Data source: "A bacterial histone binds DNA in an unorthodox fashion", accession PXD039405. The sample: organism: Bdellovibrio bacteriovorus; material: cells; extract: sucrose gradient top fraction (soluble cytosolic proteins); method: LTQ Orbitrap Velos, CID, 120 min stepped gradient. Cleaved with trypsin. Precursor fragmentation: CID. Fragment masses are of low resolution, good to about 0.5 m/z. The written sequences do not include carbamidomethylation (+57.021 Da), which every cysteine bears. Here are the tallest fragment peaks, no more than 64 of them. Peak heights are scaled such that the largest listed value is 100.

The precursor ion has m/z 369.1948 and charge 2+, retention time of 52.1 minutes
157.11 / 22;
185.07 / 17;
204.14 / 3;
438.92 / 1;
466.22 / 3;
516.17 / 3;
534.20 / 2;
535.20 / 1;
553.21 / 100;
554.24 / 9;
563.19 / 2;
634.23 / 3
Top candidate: AISFDGK
Posterior probability: 98%
Mods: none | Explained intensity: 96% | Bond coverage: 3 of 6 | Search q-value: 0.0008 | Source protein: Large ribosomal subunit protein bL21 (rplU, Q6MGS3) | Organism: Bdellovibrio bacteriovorus | Measured neutral mass: 736.375 Da
Fragment ions:
553.21,y5
157.11,a2
185.07,b2
554.24,y5 13C
204.14,y2
466.22,y4
516.17,b5-H2O
534.20,b5